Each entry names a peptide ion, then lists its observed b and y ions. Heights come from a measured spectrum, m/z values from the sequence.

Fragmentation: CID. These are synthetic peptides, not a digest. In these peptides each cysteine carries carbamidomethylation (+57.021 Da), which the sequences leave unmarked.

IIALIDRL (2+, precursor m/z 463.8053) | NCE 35
227.175		350 <b2>
288.203		20 <y2>
298.213		190 <b3>
350.721		20 <y6++>
398.258		120 <b7++>
403.230		170 <y3>
407.263		40 <y7++>
411.297		210 <b4>
516.314		340 <y4>
524.381		100 <b5>
629.398		170 <y5>
639.408		10 <b6>
700.435		999 <y6>
795.509		60 <b7>
813.519		10 <y7>

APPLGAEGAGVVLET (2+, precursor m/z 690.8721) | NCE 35
249.108		133 <y2>
362.192		183 <y3>
379.234		133 <b4>
436.255		33 <b5>
461.261		316 <y4>
507.293		150 <b6>
560.329		100 <y5>
617.350		333 <y6>
636.335		216 <b7>
745.409		117 <y8>
764.394		266 <b9>
821.415		67 <b10>
874.452		83 <y9>
920.484		949 <b11>
945.489		33 <y10>
1002.510		166 <y11>
1019.552		999 <b12>
1132.636		649 <b13>
1261.679		67 <b14>

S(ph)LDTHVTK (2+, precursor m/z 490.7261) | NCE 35
147.113		110 <y1>
242.648		40 <y4++>
248.160		440 <y2>
281.090		190 <b2>
293.171		60 <y5++>
317.615		30 <b5++>
347.229		320 <y3>
350.685		210 <y6++>
367.149		60 <b6++>
396.117		410 <b3>
407.227		739 <y7++>
417.673		170 <b7++>
484.288		559 <y4>
497.164		30 <b4>
585.336		999 <y5>
634.223		110 <b5>
700.362		899 <y6>
733.292		450 <b6>
834.339		240 <b7>

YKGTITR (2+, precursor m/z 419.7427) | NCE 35
175.119		40 <y1>
276.167		20 <y2>
292.166		230 <b2>
338.211		140 <y6++>
349.187		20 <b3>
389.251		40 <y3>
450.235		50 <b4>
490.298		40 <y4>
547.320		999 <y5>
563.319		20 <b5>
664.366		20 <b6>
675.415		20 <y6>

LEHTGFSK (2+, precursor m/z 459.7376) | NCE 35
147.113		22 <y1>
234.145		43 <y2>
241.124		22 <b4++>
243.134		195 <b2>
338.674		999 <y6++>
380.193		141 <b3>
381.213		43 <y3>
403.196		130 <y7++>
438.235		185 <y4>
481.241		43 <b4>
539.282		228 <y5>
676.341		489 <y6>
685.330		33 <b6>
772.362		33 <b7>
805.384		43 <y7>

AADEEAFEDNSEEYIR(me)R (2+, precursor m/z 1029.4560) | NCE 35
516.194		40 <b5>
540.775		290 <y8++>
587.231		60 <b6>
598.289		70 <y9++>
621.383		60 <y4>
662.810		10 <y10++>
734.299		70 <b7>
736.344		50 <y11++>
750.426		70 <y5>
771.863		340 <y12++>
836.384		220 <y13++>
863.342		40 <b8>
879.468		20 <y6>
900.905		999 <y14++>
958.419		130 <y15++>
966.500		30 <y7>
978.369		110 <b9>
993.937		20 <y16++>
1080.543		509 <y8>
1179.444		20 <b11>
1195.570		50 <y9>
1308.486		40 <b12>
1324.613		10 <y10>
1437.529		30 <b13>
1883.793		70 <b16>

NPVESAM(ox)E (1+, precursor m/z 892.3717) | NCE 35
295.096		112 <y2>
311.171		122 <b3>
366.133		51 <y3>
440.214		714 <b4>
453.165		184 <y4>
527.246		357 <b5>
582.208		571 <y5>
598.283		500 <b6>
681.276		428 <y6>
745.319		999 <b7>
778.329		744 <y7>

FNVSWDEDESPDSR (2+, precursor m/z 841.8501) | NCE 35
262.151		400 <y2>
361.187		150 <b3>
377.178		30 <y3>
403.170		40 <y7++>
448.219		100 <b4>
474.231		589 <y4>
561.263		729 <y5>
618.244		60 <y10++>
634.298		150 <b5>
661.760		20 <y11++>
690.305		230 <y6>
711.294		260 <y12++>
749.325		160 <b6>
768.316		50 <y13++>
805.332		340 <y7>
878.368		90 <b7>
934.375		350 <y8>
993.395		140 <b8>
1049.402		989 <y9>
1122.438		250 <b9>
1209.469		350 <b10>
1235.481		599 <y10>
1322.513		999 <y11>
1421.549		330 <b12>
1508.581		30 <b13>

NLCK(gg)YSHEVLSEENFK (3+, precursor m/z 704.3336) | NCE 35
228.134		50 <b2>
294.181		30 <y2>
315.655		10 <b4++>
377.174		20 <y6++>
388.165		80 <b3>
408.224		60 <y3>
433.716		40 <y7++>
483.251		20 <y8++>
509.232		90 <b7++>
537.267		80 <y4>
547.772		30 <y9++>
573.753		160 <b8++>
616.301		170 <y10++>
623.288		869 <b9++>
630.303		100 <b4>
659.817		150 <y11++>
666.309		889 <y5>
679.830		450 <b10++>
723.346		70 <b11++>
741.349		190 <y12++>
753.341		619 <y6>
787.867		70 <b12++>
793.366		40 <b5>
852.388		60 <b13++>
862.418		490 <y13++>
866.425		839 <y7>
880.398		30 <b6>
909.410		30 <b14++>
942.433		999 <y14++>
965.494		140 <y8>
982.944		70 <b15++>
998.975		100 <y15++>
1017.457		30 <b7>
1094.536		90 <y9>
1146.500		40 <b8>
1245.568		20 <b9>
1358.652		20 <b10>

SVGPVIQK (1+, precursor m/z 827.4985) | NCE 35
275.171		60 <y2>
388.255		190 <y3>
440.250		60 <b5>
487.324		20 <y4>
553.334		120 <b6>
584.377		260 <y5>
641.398		999 <y6>
681.393		80 <b7>
740.466		30 <y7>

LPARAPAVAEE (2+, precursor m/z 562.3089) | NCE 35
211.144		10 <b2>
277.103		100 <y2>
282.181		20 <b3>
339.208		30 <b7++>
348.140		220 <y3>
388.742		60 <b8++>
421.722		20 <y8++>
424.261		230 <b9++>
438.282		70 <b4>
447.209		90 <y4>
457.241		20 <y9++>
488.782		999 <b10++>
505.767		230 <y10++>
509.319		190 <b5>
518.246		80 <y5>
606.372		40 <b6>
615.298		180 <y6>
677.409		200 <b7>
686.336		100 <y7>
776.478		999 <b8>
842.437		30 <y8>
847.515		609 <b9>
913.474		70 <y9>
976.557		210 <b10>
1010.527		30 <y10>

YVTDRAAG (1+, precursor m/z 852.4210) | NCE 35
263.139		20 <b2>
364.187		50 <b3>
374.215		999 <y4>
479.214		70 <b4>
489.242		40 <y5>
590.289		100 <y6>
635.315		849 <b5>
689.358		360 <y7>
706.352		140 <b6>
777.389		320 <b7>